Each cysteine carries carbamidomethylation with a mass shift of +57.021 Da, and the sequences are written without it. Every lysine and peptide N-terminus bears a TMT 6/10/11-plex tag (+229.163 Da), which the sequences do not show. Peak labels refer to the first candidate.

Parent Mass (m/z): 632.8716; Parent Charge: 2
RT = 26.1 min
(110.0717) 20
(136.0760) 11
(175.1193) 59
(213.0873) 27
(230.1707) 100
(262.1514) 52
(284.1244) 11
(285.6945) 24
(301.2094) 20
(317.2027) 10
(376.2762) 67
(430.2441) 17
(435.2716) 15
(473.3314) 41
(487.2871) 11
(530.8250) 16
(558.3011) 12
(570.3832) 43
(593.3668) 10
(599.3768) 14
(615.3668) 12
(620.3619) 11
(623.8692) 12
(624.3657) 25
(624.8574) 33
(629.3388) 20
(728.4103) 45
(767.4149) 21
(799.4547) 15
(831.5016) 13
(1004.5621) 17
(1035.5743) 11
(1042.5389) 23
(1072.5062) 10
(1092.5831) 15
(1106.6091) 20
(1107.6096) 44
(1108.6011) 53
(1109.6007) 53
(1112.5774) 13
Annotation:
ion	m/z
y1 +K	376.28
b1 +A	301.21
b2 +E	430.24
precursor-H2O^2	623.87
precursor-NH3^2	624.37
whole tag	230.17
Proposed peptides:
#1 AEIQSMK | strong
Modified residues: only the fixed ones; Formula: C49[13C]8H99N11[15N]2O16S; Bonds covered: 3 of 6; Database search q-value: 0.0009; Observed mass: 1263.729 Da
Looks chimeric with: QLQEAAGDPDAPPK (3+), giving y2 473.33, y3 570.38, b4 728.41, b5 799.45, b8 1042.54

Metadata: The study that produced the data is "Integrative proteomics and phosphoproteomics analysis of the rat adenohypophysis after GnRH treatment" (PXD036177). Source species: Rattus norvegicus. Sample details: material: adenohypophysis; multiplexed conditions: negative control and GnRH (gonadorelin) treated. Protease used: trypsin. MS/MS on Q Exactive HF, fragmentation by HCD.